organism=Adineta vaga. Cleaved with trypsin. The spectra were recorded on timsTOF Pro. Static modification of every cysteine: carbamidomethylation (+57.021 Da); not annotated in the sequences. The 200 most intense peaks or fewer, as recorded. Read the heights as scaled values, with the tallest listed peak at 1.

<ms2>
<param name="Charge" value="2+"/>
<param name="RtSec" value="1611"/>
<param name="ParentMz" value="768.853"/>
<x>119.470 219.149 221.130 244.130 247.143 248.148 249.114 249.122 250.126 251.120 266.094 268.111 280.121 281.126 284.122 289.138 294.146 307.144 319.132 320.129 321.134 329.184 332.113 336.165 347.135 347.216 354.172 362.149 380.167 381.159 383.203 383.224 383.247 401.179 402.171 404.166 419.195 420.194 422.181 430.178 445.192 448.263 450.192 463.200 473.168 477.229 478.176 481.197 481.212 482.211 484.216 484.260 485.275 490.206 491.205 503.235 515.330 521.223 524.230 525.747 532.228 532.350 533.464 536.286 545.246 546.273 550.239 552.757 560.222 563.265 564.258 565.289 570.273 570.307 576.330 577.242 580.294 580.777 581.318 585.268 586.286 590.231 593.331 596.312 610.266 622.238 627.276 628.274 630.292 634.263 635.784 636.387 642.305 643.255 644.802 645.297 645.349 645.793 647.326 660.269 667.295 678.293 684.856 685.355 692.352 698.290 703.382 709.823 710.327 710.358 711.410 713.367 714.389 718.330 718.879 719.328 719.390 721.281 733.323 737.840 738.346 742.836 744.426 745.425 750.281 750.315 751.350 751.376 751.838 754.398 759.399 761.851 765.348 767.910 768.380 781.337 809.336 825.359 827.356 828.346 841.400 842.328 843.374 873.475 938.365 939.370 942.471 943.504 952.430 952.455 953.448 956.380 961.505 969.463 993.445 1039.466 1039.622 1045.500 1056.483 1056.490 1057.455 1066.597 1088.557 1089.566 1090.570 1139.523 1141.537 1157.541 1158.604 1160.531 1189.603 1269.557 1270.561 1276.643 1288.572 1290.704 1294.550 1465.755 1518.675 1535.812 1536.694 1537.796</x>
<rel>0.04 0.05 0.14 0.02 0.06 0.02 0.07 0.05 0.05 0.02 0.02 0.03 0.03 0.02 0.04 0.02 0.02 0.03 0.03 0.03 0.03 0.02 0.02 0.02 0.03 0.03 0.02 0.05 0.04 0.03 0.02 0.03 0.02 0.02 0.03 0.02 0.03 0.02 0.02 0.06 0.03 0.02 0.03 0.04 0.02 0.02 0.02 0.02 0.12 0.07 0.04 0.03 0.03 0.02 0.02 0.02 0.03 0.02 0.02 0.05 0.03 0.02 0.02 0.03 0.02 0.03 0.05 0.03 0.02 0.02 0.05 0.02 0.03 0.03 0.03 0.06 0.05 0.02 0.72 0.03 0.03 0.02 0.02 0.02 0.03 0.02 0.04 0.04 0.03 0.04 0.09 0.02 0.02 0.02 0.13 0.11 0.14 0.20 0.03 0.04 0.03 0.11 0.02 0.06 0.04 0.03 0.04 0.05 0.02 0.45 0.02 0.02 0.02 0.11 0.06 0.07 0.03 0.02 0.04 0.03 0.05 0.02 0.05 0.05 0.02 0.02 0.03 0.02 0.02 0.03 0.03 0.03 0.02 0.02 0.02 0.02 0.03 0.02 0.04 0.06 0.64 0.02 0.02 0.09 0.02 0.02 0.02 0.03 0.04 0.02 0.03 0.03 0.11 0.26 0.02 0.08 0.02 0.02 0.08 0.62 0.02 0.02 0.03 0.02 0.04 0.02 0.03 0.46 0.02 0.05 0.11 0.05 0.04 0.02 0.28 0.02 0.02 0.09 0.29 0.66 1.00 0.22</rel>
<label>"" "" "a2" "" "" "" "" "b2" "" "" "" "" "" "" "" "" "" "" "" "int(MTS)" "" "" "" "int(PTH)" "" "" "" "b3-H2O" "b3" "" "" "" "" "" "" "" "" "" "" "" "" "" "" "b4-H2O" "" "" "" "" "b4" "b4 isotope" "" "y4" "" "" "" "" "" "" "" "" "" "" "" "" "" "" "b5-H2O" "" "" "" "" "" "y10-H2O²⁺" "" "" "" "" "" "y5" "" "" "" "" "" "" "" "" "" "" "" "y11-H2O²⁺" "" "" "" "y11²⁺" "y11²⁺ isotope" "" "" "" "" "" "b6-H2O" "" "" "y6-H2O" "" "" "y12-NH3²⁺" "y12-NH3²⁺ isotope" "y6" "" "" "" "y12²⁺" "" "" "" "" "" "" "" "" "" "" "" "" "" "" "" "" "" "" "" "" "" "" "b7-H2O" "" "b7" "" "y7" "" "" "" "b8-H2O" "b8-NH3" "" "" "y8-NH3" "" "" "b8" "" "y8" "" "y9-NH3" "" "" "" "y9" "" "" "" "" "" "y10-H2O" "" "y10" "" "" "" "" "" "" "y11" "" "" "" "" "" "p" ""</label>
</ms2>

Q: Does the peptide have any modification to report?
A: None to report.

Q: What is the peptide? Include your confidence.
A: TFMTSQMEPTHAR 0.99

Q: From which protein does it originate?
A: Uncharacterized protein (EDS130_LOCUS24127, A0A814ULN7, Adineta ricciae), residues 212 to 224; it is shared, with other genes numbering 6.

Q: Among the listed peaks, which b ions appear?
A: b2, b3, b4, b7 and b8.

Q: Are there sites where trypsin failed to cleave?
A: No missed sites.